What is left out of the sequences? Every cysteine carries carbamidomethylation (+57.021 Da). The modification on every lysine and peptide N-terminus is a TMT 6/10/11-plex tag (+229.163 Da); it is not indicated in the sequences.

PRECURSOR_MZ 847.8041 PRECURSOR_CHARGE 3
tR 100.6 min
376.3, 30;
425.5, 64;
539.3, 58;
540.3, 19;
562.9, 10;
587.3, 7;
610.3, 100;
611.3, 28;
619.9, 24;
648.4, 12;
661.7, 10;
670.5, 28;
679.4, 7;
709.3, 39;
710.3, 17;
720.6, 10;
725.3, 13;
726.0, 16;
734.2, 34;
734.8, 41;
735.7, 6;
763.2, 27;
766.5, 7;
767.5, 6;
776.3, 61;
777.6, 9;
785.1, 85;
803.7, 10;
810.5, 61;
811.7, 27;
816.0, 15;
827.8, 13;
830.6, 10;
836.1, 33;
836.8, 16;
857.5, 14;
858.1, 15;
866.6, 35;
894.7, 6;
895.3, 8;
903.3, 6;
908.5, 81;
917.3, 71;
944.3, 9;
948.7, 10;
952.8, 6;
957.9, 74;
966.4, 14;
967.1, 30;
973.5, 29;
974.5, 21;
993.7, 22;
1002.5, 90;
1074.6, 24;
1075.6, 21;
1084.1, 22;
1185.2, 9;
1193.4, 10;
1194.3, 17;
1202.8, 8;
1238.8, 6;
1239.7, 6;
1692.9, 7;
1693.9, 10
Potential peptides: {"KFDQFNTQTYTVAYK": "99%"}
Monoisotopic mass: 2540.3884 Da
Precursor mass error: +0.8 ppm
Cleavages seen: 12 of 14
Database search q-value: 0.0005
Taxon: Paratrimastix pyriformis
Order taken from the database: F2-D3, Q4-F5
Annotated peaks: y1+ (376.3); b3++ (425.5); y2+ (539.3); y2+ isotope (540.3); b5++ (562.9); b1+ (587.3); y3+ (610.3); y3+ isotope (611.3); b6++ (619.9); b7++ (670.5); y4+ or y10++ (709.3); b8-H2O++ (725.3); b8++ (734.8); b9++ (785.1); y5+ (810.5); y5+ isotope (811.7); b10-H2O++ (857.5); b10++ (866.6); y13-H2O++ (895.3); b11++ (917.3); b12++ (966.4); y6+ (973.5); y6+ isotope (974.5); b13++ (1002.5); y7+ (1074.6); y7+ isotope (1075.6); y8+ (1202.8); b6+ (1238.8); y12+ (1692.9)

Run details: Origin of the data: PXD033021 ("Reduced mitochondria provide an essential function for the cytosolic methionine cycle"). Species sampled: Paratrimastix pyriformis. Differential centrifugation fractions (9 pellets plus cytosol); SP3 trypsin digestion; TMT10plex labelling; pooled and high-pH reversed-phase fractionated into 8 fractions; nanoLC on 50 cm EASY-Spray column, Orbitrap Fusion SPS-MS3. The sample: material: cells; tmt channels: differential centrifugation subcellular fractions (LOPIT). The peptides come from proteins digested with trypsin. Acquisition details: instrument Orbitrap Fusion, fragmentation CID. Fragments were measured at unit resolution, so match them within 0.5 m/z.